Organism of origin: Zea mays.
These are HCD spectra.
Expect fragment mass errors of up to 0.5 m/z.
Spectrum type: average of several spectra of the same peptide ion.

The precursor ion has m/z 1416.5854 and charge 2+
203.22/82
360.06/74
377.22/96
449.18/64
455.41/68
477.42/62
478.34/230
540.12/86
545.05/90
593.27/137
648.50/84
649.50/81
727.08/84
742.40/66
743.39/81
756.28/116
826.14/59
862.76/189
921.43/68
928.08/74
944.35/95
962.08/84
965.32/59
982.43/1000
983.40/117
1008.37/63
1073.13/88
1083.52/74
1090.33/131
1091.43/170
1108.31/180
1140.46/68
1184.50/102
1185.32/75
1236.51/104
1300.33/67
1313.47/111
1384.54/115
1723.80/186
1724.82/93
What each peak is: 377.22 = y3, 478.34 = y4, 593.27 = y5, 756.28 = y6, 982.43 = y8, 1083.52 = y9, 1184.50 = y10, 1313.47 = y11, 1723.80 = y15, 862.76 = y15++, 360.06 = b3, 962.08 = b9, 965.32 = y8-NH3, 742.40 = b7-H2O, 743.39 = b7-NH3, 944.35 = b9-H2O, 1091.43 = b10-H2O, 203.22 = a2, 983.40 = y8 13C, 1185.32 = y10 13C, 1724.82 = y15 13C
Sequence: TEETGNQSN[+0.9840]M[+15.9949]PPSEETTPEYDTTTR
Probability correct: 0.60
Other contenders: TEETGN[+0.9840]QSNM[+15.9949]PPSEETTPEYDTTTR (confidence 0.15); TEETGNQ[+0.9840]SNM[+15.9949]PPSEETTPEYDTTTR (confidence 0.15)
The peaks do not settle the modification site.